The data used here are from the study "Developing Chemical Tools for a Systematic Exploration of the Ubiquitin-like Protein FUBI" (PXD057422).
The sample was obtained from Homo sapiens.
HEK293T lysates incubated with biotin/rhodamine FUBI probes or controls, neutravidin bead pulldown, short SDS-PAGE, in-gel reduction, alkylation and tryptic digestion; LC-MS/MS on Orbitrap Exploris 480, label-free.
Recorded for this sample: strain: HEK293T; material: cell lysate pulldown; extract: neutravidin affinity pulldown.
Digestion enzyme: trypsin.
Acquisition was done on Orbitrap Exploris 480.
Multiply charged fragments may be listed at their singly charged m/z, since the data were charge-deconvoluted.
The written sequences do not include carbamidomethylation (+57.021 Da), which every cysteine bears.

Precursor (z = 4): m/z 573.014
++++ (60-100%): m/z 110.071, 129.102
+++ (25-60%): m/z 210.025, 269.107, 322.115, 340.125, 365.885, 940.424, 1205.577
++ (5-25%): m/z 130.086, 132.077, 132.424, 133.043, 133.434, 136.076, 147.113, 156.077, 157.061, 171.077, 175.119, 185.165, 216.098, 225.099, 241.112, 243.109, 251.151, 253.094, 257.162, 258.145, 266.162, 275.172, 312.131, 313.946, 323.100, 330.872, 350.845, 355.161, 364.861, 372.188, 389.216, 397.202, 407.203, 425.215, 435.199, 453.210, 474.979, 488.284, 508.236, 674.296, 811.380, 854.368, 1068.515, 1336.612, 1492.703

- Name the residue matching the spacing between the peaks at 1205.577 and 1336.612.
  The gap comes to 131.035. The residue that fits is methionine (M), residue mass 131.040.

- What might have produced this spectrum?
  {"SN(deam)HISQEGVMHKEYCVNQK": 0.95}

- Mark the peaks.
  147.113: y1
275.172: y2
389.216: y3
488.284: y4
811.380: y6
940.424: y7
1068.515: y8
1205.577: y9
1336.612: y10
1492.703: y12
340.125: b3
453.210: b4
854.368: b8
129.102: y1-H2O
130.086: y1-NH3
257.162: y2-H2O
258.145: y2-NH3
372.188: y3-NH3
322.115: b3-H2O
323.100: b3-NH3
435.199: b4-H2O
312.131: a3
425.215: a4
216.098: internal SQ
225.099: internal N(deam)H-CO
241.112: internal MH-CO
243.109: internal NQ
251.151: internal HI
253.094: internal N(deam)H
266.162: internal HK
269.107: internal MH
397.202: internal MHK
110.071: immonium H
133.043: immonium C(cam)
136.076: immonium Y

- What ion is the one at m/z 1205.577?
  The ion observed at m/z 1205.577 is y9. It represents the last 9 residues (HKEYCVNQK), charge 1+.

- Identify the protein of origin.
  Ubiquitin carboxyl-terminal hydrolase 16 (USP16, Q9Y5T5), residues 495 to 513.

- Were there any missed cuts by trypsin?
  Count: 1. Location: after K12.